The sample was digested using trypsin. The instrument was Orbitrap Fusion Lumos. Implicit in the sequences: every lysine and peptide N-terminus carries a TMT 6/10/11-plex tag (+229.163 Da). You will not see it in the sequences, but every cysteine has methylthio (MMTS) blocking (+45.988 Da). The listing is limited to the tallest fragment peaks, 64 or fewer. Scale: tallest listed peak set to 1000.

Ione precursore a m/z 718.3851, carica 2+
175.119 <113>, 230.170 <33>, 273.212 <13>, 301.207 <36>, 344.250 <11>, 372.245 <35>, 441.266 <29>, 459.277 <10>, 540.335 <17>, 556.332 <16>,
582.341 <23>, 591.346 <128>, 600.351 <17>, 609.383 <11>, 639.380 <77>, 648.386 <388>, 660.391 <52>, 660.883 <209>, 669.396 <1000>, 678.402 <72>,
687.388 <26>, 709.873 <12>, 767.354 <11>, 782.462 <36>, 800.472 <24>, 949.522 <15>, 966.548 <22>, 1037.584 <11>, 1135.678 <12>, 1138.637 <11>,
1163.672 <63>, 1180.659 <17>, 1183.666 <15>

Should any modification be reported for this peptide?
Yes (phosphorylation on S3).

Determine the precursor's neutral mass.
Evaluating 2 × (m/z − 1.00728) gives 1434.756 Da.

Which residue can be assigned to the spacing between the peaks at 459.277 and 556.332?
They sit 97.055 apart, and that matches proline (P) (residue mass 97.053).

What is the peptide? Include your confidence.
AAS[Phospho]VELPQRR, very high

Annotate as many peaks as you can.
175.119 [y1] | 459.277 [y3] | 556.332 [y4] | 301.207 [b1] | 372.245 [b2] | 767.354 [b5] | 966.548 [y8-H3PO4] | 1037.584 [y9-H3PO4] | 441.266 [b3-H3PO4] | 540.335 [b4-H3PO4] | 782.462 [b6-H3PO4] | 1163.672 [b9-H3PO4] | 582.341 [b9-H3PO4++] | 273.212 [a1] | 344.250 [a2] | 669.396 [prec-H3PO4++] | 709.873 [prec-NH3++] | 230.170 [intact tag]

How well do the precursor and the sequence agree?
From the calculated m/z, 718.3846, an error of +0.6 ppm follows.